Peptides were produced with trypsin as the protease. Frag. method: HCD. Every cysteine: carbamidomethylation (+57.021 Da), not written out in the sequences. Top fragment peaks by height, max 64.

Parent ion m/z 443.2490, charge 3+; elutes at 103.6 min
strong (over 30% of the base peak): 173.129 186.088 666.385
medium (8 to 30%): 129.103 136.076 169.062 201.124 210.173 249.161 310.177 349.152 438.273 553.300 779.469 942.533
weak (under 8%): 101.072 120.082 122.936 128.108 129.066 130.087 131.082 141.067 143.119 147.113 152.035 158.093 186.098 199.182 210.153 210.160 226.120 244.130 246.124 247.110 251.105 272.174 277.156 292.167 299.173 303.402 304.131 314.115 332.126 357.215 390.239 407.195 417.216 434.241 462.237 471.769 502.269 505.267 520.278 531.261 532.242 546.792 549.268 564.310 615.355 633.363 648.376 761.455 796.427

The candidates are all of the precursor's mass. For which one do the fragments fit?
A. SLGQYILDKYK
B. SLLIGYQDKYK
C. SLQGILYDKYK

Choice A, SLGQYILDKYK.

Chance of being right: 99%
Peaks accounted for: 173.129 [a2], 186.088 [internal GQ], 666.385 [y5], 942.533 [y7], 779.469 [y6], 136.076 [immonium Y], 129.103 [y1-H2O], 553.300 [y4], 201.124 [b2], 349.152 [internal GQY], 438.273 [y3], 310.177 [y2], 244.130 [internal DK], 147.113 [y1], 520.278 [internal LDKY], 564.310 [y9(2+)], 130.087 [y1-NH3], 357.215 [internal LDK], 277.156 [y4(2+)], 462.237 [internal LGQY], 292.167 [y2-H2O], 299.173 [internal LGQ], 158.093 [internal GQ-CO], 407.195 [internal DKY], 648.376 [y5-H2O], 505.267 [internal YILD], 101.072 [immonium Q], 549.268 [b5], 471.769 [y7(2+)], 761.455 [y6-H2O], 531.261 [b5-H2O], 390.239 [y6(2+)], 532.242 [b5-NH3]